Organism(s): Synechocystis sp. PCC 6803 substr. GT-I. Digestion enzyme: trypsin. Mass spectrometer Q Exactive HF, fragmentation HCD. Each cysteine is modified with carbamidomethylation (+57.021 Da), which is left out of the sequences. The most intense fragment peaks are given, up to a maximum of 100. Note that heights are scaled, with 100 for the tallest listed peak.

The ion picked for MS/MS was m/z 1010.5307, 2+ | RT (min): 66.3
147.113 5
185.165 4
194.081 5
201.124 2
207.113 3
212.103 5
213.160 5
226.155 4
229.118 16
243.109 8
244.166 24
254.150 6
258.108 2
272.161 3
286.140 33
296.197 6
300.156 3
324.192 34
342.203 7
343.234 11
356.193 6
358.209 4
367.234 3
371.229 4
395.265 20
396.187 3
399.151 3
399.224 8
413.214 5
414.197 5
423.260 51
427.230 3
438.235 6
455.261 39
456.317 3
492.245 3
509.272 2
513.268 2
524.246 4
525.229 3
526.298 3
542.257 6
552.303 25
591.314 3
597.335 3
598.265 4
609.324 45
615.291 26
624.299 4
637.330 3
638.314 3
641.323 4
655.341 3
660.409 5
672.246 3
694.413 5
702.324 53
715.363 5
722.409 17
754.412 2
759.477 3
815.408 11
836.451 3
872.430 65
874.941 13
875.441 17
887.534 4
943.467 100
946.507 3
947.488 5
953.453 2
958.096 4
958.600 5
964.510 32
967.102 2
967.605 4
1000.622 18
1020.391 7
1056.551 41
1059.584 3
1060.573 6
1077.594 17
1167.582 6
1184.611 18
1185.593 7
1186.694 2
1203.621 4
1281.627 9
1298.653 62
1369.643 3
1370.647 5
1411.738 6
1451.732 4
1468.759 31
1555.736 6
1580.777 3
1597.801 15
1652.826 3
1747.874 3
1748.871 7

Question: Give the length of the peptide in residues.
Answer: It has 19 residues.

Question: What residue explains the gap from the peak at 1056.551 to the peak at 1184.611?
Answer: Gap: 128.060 | Match: glutamine (Q) | Residue mass: 128.059

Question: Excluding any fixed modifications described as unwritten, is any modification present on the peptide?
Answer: Yes. To be listed: cyclisation to pyroglutamate on the N-terminus.

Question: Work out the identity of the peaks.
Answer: y1 +K = 147.113, y2 +P = 244.166, y3 +N = 358.209, y4 +P = 455.261, y5 +C = 615.291, y6 +S = 702.324, y7 +L = 815.408, y8 +G = 872.430, y9 +A = 943.467, y10 +I = 1056.551, y11 +Q = 1184.611, y12 +N = 1298.653, y13 +I = 1411.738, y14 +G = 1468.759, y15 +E = 1597.801, b3 +[-17.0265]-QVI = 324.192, b4 +V = 423.260, b5 +E = 552.303, b6 +G = 609.324, b7 +I = 722.409, b8 +N = 836.451, b9 +Q = 964.510, b10 +I = 1077.594, y2-H2O = 226.155, y4-NH3 = 438.235, y5-NH3 = 598.265, y11-NH3 = 1167.582, y12-NH3 = 1281.627, y14-NH3 = 1451.732, y15-NH3 = 1580.777, b2-NH3 = 194.081, b6-H2O = 591.314, b9-H2O = 946.507, b9-NH3 = 947.488, b10-H2O = 1059.584, b10-NH3 = 1060.573, a3 = 296.197, a4 = 395.265, a7 = 694.413, internal-VI-CO = 185.165, internal-LS = 201.124, internal-PN = 212.103, internal-VI = 213.160, internal-VE = 229.118, internal-NQ = 243.109, internal-VEG = 286.140, internal-EGI = 300.156, internal-IVE = 342.203, internal-INQ = 356.193, internal-IVEG = 399.224, internal-GINQ = 413.214, internal-EGIN = 414.197, internal-NQIA = 427.230

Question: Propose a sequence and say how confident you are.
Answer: [-17.0265]-QVIVEGINQIAGLSCPNPK (confidence 0.99)